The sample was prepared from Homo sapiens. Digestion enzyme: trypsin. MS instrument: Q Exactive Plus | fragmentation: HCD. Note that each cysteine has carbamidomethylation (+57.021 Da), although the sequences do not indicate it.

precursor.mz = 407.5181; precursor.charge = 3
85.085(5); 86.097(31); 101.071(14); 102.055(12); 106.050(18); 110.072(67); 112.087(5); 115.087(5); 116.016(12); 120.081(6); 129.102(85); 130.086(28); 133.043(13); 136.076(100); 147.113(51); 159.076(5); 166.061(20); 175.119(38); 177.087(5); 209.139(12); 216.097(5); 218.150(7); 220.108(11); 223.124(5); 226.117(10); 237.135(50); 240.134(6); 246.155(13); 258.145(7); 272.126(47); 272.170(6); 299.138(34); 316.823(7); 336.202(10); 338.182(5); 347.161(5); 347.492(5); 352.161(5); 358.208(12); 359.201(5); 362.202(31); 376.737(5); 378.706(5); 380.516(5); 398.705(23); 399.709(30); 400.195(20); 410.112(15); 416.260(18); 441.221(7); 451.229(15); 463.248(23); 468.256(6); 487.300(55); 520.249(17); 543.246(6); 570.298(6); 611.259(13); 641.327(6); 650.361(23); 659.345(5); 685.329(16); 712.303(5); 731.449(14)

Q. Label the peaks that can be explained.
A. y(1)-H2O = 129.102, imm(H) = 110.072, y(1) = 147.113, b(2) = 237.135, y(3) = 362.202, y(1)-NH3 = 130.086, y(4) = 463.248, b(4) = 451.229, imm(Q) = 101.071, b(5) = 611.259, imm(C(cam)) = 133.043, a(2) = 209.139, b(3) = 336.202, b(4)++ = 226.117, y(2)-NH3 = 258.145, internal HVD = 352.161, y(4)-H2O++ = 223.124

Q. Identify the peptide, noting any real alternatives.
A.
1) VHVDCM[Oxidation]TSQK, high

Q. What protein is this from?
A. Multifunctional protein CAD (CAD, P27708), residues 1451 to 1460.

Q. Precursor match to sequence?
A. Calc. m/z 407.5181, error -0.1 ppm.

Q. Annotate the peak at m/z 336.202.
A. The ion observed at m/z 336.202 is b(3). It represents the first 3 residues (VHV), charge 1+.

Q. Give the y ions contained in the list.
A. y1, y3 and y4.